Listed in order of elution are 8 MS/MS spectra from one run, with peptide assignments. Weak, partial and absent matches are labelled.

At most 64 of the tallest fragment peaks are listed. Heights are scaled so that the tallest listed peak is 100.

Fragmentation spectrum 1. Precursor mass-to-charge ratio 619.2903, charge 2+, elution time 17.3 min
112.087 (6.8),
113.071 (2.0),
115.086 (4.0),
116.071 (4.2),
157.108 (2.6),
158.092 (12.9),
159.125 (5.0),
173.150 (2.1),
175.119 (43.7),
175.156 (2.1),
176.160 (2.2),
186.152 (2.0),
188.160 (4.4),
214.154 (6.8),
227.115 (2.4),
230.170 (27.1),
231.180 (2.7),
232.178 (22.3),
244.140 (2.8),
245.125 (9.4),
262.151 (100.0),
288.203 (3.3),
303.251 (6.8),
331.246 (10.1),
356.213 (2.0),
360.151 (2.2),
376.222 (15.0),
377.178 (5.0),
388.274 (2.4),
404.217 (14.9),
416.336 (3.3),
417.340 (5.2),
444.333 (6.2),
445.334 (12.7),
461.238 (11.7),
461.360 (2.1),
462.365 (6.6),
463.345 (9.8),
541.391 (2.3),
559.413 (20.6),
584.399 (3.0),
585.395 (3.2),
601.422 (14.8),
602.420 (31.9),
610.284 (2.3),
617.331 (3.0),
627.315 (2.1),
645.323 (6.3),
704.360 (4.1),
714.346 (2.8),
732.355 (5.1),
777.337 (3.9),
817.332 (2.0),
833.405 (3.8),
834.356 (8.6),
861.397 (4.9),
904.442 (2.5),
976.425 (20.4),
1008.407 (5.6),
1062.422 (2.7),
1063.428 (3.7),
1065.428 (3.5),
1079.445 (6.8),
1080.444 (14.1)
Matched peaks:
y1 175.12
y2 262.15
y3 377.18
y7 777.34
y8 834.36
b1 404.22
b2 461.24
b4 645.32
b5 732.36
b6 861.40
b7 976.43
y1-H2O 157.11
y1-NH3 158.09
y2-H2O 244.14
y2-NH3 245.13
y3-NH3 360.15
y8-NH3 817.33
b4-H2O 627.32
b5-H2O 714.35
a1 376.22
a4 617.33
a5 704.36
a6 833.41
prec-H2O²⁺ 610.28
imm. R-NH3 112.09
tag ion 230.17
Matches: {"[+229.1629]-C[+71.0371]GPSSEDSR": "very likely"}
Species: Homo sapiens
Measured neutral mass: 1236.566 Da

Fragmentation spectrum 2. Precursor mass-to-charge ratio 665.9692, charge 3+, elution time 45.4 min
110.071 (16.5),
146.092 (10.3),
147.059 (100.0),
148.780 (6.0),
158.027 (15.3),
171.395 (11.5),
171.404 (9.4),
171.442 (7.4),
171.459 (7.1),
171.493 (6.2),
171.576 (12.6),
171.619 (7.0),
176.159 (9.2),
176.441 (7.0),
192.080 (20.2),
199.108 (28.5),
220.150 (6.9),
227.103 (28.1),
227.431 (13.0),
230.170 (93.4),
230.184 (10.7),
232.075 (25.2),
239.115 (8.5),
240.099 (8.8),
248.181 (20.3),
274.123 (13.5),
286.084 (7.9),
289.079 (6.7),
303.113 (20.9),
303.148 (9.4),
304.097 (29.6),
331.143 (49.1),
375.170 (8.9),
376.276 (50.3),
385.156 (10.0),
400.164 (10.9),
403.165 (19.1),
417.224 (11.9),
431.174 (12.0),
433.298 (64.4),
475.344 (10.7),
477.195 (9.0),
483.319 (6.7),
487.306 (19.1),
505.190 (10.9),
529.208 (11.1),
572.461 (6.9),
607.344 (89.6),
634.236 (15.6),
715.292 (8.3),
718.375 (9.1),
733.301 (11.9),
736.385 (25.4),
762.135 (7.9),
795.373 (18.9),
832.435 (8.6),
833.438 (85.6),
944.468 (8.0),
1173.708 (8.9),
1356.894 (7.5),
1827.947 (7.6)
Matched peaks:
y1 376.28
y2 433.30
y3 607.34
y4 736.39
y5 833.44
y5²⁺ 417.22
b2 232.08
b3 331.14
b4 505.19
b5 634.24
b6 733.30
y4-H2O 718.38
y6-NH3 944.47
b6-H2O 715.29
a1 147.06
a3 303.15
a4 477.20
int PE-CO 199.11
int PE 227.10
int VC[+71.0371] 274.12
int C[+71.0371]E-H2O 286.08
int C[+71.0371]Q 303.11
int C[+71.0371]E 304.10
int VC[+71.0371]E-H2O 385.16
int VC[+71.0371]E 403.17
int C[+71.0371]QQ 431.17
int QPEC[+71.0371] 529.21
tag ion 230.17
Matches: {"C[+71.0371]GVC[+71.0371]EVC[+71.0371]QQPEC[+71.0371]GK[+229.1629]": "very likely"}
Species: Homo sapiens
Measured neutral mass: 1994.886 Da

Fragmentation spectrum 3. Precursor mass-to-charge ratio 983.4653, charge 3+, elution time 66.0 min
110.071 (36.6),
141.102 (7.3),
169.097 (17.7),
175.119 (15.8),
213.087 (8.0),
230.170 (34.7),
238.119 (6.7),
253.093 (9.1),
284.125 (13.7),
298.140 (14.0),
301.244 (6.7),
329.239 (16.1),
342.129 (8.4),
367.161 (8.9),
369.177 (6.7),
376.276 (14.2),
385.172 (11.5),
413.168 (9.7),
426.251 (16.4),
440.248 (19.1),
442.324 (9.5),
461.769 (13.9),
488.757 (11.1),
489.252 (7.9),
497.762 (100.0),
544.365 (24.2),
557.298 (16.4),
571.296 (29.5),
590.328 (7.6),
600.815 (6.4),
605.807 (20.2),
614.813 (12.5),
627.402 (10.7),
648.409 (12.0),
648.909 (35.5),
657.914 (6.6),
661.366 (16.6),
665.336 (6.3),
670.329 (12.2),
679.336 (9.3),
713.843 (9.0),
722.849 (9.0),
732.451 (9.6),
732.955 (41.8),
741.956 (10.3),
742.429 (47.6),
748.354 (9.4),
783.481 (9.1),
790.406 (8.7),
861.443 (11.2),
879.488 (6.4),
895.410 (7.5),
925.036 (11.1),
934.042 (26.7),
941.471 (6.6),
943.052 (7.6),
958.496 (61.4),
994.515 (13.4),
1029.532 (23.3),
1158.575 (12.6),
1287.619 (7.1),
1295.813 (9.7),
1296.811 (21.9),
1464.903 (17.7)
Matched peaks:
y1 175.12
y6 590.33
y7 661.37
y8 790.41
y9 861.44
y10 958.50
y11 1029.53
y12 1158.58
y13 1287.62
b1 329.24
b2 442.32
b4 627.40
b5 742.43
b6 879.49
b6²⁺ 440.25
b7 994.52
b7²⁺ 497.76
b8²⁺ 571.30
b9²⁺ 614.81
b10²⁺ 679.34
b11²⁺ 722.85
b14²⁺ 895.41
y10-NH3 941.47
b7-H2O²⁺ 488.76
b7-NH3²⁺ 489.25
b9-H2O²⁺ 605.81
b10-H2O²⁺ 670.33
b11-H2O²⁺ 713.84
a1 301.24
int AP-CO 141.10
int AP 169.10
int DH 253.09
int EAP 298.14
int EAPA 369.18
imm. H 110.07
tag ion 230.17
Matches: {"(+229.16)-VIGQDHDFSESSEEEAPAEASSGALR selected as M+1": "near certain"}
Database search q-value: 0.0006
Species: Homo sapiens
Measured neutral mass: 2947.374 Da (M+1 peak)
Order taken from the database: G3-Q4, S12-E13, S21-L25

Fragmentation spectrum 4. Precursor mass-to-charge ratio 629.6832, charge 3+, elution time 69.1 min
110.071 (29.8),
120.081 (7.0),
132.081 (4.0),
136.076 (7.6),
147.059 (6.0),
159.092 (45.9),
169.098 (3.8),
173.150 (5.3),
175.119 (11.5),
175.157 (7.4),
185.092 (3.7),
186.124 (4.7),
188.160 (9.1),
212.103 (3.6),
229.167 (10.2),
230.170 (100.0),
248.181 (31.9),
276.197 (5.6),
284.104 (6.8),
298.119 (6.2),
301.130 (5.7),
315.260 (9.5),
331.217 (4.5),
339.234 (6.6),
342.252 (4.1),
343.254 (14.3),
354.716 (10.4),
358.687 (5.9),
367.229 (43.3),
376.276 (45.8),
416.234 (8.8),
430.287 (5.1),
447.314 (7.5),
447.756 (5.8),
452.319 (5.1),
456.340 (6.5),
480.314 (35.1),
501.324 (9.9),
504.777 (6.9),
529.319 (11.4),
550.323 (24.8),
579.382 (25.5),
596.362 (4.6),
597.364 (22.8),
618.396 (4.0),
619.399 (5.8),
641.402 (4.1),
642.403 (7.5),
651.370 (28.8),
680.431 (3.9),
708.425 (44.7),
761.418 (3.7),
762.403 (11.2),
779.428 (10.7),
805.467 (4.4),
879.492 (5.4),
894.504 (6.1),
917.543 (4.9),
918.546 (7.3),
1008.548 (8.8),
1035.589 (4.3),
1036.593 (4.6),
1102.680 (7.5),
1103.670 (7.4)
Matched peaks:
y1 376.28
y2 550.32
y3 651.37
y4 779.43
b1 367.23
b2 480.31
b3 579.38
b4 708.43
b4²⁺ 354.72
b5 894.50
b5²⁺ 447.76
b6 1008.55
b6²⁺ 504.78
y4-H2O 761.42
y4-NH3 762.40
a1 339.23
a2 452.32
a4 680.43
int WN 301.13
imm. H 110.07
imm. W 159.09
tag ion 230.17
Matches: {"[+229.1629]-HIVEWNVQTC[+71.0371]K[+229.1629] selected as M+1": "very likely"}
Species: Homo sapiens
Measured neutral mass: 1886.028 Da (M+1 peak)

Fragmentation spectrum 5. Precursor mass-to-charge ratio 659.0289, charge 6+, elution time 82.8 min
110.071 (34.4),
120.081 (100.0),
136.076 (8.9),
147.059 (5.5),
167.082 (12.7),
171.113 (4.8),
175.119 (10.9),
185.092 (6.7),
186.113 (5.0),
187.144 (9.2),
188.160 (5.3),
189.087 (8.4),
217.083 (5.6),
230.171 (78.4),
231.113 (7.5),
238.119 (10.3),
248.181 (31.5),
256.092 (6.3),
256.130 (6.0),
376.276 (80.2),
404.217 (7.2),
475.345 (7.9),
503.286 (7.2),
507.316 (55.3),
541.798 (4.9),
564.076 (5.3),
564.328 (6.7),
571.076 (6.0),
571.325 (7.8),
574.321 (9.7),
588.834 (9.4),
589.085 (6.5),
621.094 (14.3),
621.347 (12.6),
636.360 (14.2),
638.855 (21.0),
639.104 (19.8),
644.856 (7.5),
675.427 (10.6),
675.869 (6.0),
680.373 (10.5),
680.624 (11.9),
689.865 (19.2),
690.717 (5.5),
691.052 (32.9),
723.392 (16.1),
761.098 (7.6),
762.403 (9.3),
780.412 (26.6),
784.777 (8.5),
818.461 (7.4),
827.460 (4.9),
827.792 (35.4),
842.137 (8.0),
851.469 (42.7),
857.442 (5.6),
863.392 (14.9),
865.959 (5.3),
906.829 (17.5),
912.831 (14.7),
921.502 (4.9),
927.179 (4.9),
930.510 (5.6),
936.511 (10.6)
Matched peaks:
y1 376.28
y2 507.32
y3 636.36
y4 723.39
y5 780.41
b1 404.22
b2 503.29
b3 574.32
b5 863.39
b8²⁺ 689.87
b11²⁺ 857.44
b12³⁺ 691.05
b14³⁺ 761.10
b15³⁺ 784.78
b16³⁺ 827.79
b17³⁺ 851.47
b19³⁺ 912.83
b20³⁺ 936.51
y5-H2O 762.40
int PS-H2O 167.08
int VA 171.11
int PS 185.09
int SE-CO 189.09
int SE 217.08
int APS-H2O 238.12
int APS 256.13
imm. H 110.07
imm. F 120.08
tag ion 230.17
Matches: {"[+229.1629]-C[+71.0371]VAC[+71.0371]DASK[+229.1629]PTHK[+229.1629]PIAEAPSAFTLGSEMK[+229.1629] selected as M+1": "very likely"}
Species: Homo sapiens
Measured neutral mass: 3948.130 Da (M+1 peak)

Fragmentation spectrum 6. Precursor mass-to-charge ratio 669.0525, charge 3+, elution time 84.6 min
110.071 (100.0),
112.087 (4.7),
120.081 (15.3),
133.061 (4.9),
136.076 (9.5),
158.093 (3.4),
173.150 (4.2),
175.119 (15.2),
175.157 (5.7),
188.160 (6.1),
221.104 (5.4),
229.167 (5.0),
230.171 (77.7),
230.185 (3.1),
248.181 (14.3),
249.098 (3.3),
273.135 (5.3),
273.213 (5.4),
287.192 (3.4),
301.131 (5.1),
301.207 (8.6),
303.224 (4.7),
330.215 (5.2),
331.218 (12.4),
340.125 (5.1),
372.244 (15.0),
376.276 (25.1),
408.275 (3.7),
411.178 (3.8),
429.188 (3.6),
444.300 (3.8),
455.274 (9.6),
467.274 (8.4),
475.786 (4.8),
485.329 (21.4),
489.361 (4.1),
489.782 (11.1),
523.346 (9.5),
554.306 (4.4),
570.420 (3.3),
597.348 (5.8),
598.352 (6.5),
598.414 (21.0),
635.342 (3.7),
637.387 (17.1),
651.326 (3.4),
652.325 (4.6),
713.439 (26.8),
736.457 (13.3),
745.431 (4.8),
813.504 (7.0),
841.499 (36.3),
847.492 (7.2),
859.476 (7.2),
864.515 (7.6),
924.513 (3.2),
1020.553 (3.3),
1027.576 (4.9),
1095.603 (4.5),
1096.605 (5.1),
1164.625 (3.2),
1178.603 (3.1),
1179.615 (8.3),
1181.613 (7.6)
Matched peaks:
y1 376.28
y2 523.35
y3 637.39
y4 736.46
y5 864.52
y6 1027.58
b1 301.21
b2 372.24
b3 485.33
b4 598.41
b5 713.44
b6 841.50
b7²⁺ 489.78
b9²⁺ 635.34
y5-NH3 847.49
a1 273.21
a4 570.42
a6 813.50
int HY-CO 273.14
int HY 301.13
int QHY 429.19
imm. H 110.07
imm. F 120.08
imm. Y 136.08
tag ion 230.17
Matches: {"(+229.16)-AALLN(+0.98)QHYQVNFK(+229.16)": "very likely"}
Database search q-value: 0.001
Species: Homo sapiens
Measured neutral mass: 2004.136 Da
Order taken from the database: none

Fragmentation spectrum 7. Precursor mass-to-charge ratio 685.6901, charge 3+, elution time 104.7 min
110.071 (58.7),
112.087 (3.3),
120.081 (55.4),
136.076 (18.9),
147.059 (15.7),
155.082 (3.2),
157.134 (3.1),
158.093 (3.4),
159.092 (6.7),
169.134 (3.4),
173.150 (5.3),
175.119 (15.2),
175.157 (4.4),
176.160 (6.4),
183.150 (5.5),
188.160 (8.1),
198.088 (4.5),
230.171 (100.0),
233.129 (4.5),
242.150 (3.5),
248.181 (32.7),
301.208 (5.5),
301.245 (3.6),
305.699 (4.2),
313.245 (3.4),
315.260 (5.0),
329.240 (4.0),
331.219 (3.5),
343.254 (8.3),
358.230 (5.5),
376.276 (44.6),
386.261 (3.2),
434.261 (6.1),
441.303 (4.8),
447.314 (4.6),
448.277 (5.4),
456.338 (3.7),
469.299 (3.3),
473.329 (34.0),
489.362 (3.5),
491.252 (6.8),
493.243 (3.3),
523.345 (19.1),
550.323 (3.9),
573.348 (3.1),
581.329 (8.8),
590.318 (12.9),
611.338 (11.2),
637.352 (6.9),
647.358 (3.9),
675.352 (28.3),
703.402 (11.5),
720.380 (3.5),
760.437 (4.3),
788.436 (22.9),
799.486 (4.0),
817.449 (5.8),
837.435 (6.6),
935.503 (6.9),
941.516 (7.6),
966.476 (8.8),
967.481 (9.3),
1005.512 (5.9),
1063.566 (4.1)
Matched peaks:
y1 376.28
y2 523.35
y4 817.45
b1 358.23
b4 675.35
b5 788.44
b6 935.50
b7 1063.57
a4 647.36
a5 760.44
int TELF 491.25
imm. F 120.08
imm. Y 136.08
tag ion 230.17
Matches: {"[+229.1629]-QSTELFQC[+71.0371]MYFK[+229.1629] selected as M+1": "very likely"}
Species: Homo sapiens
Measured neutral mass: 2054.048 Da (M+1 peak)

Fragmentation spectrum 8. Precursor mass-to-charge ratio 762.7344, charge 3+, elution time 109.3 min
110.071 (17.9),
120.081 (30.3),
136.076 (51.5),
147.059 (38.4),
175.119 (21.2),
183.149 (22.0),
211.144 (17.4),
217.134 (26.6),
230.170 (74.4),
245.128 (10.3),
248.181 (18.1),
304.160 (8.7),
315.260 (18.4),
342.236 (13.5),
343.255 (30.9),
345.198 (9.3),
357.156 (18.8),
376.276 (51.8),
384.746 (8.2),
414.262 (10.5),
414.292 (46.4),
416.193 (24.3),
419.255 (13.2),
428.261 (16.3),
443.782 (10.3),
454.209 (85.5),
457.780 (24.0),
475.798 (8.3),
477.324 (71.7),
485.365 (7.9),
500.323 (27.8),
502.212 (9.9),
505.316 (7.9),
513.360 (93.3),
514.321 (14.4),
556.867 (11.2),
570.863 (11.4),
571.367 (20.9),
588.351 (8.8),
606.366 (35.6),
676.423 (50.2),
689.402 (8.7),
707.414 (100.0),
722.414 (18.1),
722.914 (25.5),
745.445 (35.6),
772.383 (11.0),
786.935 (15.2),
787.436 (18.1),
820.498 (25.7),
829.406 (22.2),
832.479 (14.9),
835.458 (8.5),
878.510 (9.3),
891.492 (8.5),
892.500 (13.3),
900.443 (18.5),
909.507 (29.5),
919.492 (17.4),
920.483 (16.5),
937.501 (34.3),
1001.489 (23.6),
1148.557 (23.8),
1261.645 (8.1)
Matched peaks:
y1 376.28
y2 477.32
y3 606.37
y4 707.41
y5 820.50
b1 343.26
b2 414.29
b3 513.36
b4 676.42
b6 937.50
y3-H2O 588.35
y4-H2O 689.40
b5-H2O 745.45
b6-H2O 919.49
a1 315.26
a3 485.37
a6 909.51
int PF-CO 217.13
int PF 245.13
imm. F 120.08
imm. Y 136.08
tag ion 230.17
Matches: {"[+229.1629]-IAVYSC[+71.0371]PFD[-18.0106]GMITETK[+229.1629]": "long shot", "[+229.1629]-IAVYS[-18.0106]C[+71.0371]PFDGMITETK[+229.1629]": "long shot"}
Same sequence; the site is what is uncertain.
Measured neutral mass: 2285.181 Da

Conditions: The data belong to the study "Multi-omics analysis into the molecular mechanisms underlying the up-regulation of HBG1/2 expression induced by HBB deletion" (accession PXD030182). The material is from Homo sapiens. The study asks how homozygous knockout of HBB in the human erythroid progenitor cell line HUDEP2 leads to up-regulation of HBG1/2 (fetal globin). Wild-type and HBB-knockout cells (three biological replicates each) were compared by ATAC-seq, RNA-seq, TMT-labelled proteomics and TiO2-enriched phosphoproteomics. FASP trypsin digestion, 6-plex TMT labelling, HPLC peptide fractionation, TiO2 phosphopeptide enrichment; nano-LC (EASY-nLC 1000) C18 gradient with formic acid/acetonitrile, Orbitrap Exploris 480, DDA top-15 HCD. The sample: strain: HUDEP2; material: cells; mixed conditions: wild type and HBB knockout. Protein cleavage by trypsin. Ions fragmented via HCD.